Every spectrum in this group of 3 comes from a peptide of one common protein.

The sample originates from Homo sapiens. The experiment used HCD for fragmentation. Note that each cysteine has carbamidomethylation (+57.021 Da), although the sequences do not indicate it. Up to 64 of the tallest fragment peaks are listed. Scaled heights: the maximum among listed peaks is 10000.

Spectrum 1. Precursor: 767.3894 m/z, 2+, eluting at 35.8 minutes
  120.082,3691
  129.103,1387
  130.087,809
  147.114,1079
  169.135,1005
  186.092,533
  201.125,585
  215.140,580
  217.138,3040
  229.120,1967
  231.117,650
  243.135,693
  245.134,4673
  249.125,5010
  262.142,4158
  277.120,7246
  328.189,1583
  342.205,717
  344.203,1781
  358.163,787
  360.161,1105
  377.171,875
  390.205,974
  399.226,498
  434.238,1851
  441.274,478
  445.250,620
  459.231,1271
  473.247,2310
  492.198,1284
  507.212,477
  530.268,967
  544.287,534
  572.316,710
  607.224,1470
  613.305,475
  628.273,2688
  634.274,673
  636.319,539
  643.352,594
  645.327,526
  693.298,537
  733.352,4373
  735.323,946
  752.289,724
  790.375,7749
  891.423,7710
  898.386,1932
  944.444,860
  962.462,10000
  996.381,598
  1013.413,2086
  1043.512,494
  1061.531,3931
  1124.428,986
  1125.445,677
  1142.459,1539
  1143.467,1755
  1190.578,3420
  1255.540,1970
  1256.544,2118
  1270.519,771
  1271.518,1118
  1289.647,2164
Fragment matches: {"internal-VE-CO": 201.125, "a(2)": 217.138, "internal-VE": 229.120, "internal-MV": 231.117, "b(2)": 245.134, "internal-VEV": 328.189, "b(3)": 344.203, "internal-MVE": 360.161, "internal-VEVA": 399.226, "y(4)": 434.238, "a(4)": 445.250, "internal-MVEV": 459.231, "b(4)": 473.247, "b(5)": 572.316, "y(13)-H2O 2+": 636.319, "b(6)": 643.352, "y(13) 2+": 645.327, "y(7)": 733.352, "y(8)": 790.375, "y(9)": 891.423, "y(10)-H2O": 944.444, "y(10)": 962.462, "y(11)-H2O": 1043.512, "y(11)": 1061.531, "y(12)": 1190.578, "y(13)": 1289.647}
ID: IMVEVATGPSDSATR
Confidence in the match: very strong, 99%

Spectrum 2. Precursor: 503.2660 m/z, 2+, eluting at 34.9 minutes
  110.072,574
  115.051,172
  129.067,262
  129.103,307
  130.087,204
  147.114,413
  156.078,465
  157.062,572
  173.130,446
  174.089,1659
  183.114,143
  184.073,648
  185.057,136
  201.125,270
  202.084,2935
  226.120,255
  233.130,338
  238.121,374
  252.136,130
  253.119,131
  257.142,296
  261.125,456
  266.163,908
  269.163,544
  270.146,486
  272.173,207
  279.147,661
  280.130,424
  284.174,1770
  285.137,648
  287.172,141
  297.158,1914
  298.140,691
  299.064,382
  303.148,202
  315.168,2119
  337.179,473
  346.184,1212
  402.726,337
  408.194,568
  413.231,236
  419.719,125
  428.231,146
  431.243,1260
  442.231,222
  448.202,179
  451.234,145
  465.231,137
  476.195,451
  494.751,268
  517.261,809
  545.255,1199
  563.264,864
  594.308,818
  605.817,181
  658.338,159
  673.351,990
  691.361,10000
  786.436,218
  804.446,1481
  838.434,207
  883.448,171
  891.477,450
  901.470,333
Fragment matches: {"Imm-H": 110.072, "y(1)-H2O": 129.103, "y(1)-NH3": 130.087, "y(1)": 147.114, "internal-SL-CO": 173.130, "a(2)": 174.089, "internal-SL-H2O": 183.114, "b(2)-H2O": 184.073, "b(2)-NH3": 185.057, "internal-SL": 201.125, "b(2)": 202.084, "internal-PY-CO": 233.130, "internal-FH-CO": 257.142, "internal-PY": 261.125, "y(2)-H2O": 266.163, "y(2)": 284.174, "internal-FH": 285.137, "a(3)": 287.172, "b(3)-H2O": 297.158, "b(3)-NH3": 298.140, "b(3)": 315.168, "y(5) 2+": 346.184, "y(6) 2+": 402.726, "internal-PYF": 408.194, "y(3)-H2O": 413.231, "y(3)": 431.243, "internal-YFH": 448.202, "precursor-NH3 2+": 494.751, "internal-PYFH": 545.255, "y(4)": 594.308, "y(5)": 691.361, "y(6)": 804.446, "y(7)": 891.477}
ID: NSLPYFHK
Confidence in the match: very strong, 99%

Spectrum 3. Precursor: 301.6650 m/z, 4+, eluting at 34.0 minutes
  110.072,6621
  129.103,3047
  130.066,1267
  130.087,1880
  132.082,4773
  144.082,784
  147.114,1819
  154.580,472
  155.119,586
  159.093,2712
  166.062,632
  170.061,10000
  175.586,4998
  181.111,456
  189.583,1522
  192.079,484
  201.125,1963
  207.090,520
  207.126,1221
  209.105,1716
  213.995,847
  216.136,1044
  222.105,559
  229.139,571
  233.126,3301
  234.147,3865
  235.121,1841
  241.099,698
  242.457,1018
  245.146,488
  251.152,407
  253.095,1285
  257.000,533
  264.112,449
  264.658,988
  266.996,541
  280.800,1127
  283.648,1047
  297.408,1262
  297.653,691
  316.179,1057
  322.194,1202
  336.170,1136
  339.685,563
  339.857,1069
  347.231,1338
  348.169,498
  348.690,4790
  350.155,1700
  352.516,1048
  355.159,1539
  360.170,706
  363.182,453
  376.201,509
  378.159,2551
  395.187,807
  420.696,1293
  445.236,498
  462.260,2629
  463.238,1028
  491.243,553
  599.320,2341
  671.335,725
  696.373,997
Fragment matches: {"Imm-H": 110.072, "y(1)-H2O": 129.103, "y(1)-NH3": 130.087, "y(1)": 147.114, "Imm-W": 159.093, "y(2)-H2O": 216.136, "y(2)": 234.147, "precursor-NH3 4+": 297.408, "y(8) 3+": 316.179, "y(6)-H2O 2+": 339.685, "y(9) 3+": 339.857, "y(3)": 347.231, "y(6) 2+": 348.690, "b(3)": 395.187, "y(4)-NH3": 445.236, "y(4)": 462.260, "y(5)": 599.320, "y(6)": 696.373}
ID: WAHLPHDLSK
Confidence in the match: very strong, 99%

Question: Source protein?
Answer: Signal peptide peptidase-like 2B (SPPL2B, Q8TCT7).

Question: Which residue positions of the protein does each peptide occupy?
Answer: WAHLPHDLSK (52-61), NSLPYFHK (284-291), IMVEVATGPSDSATR (376-390).

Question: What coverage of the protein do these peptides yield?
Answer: Coverage: 33 of 592 residues, 6%.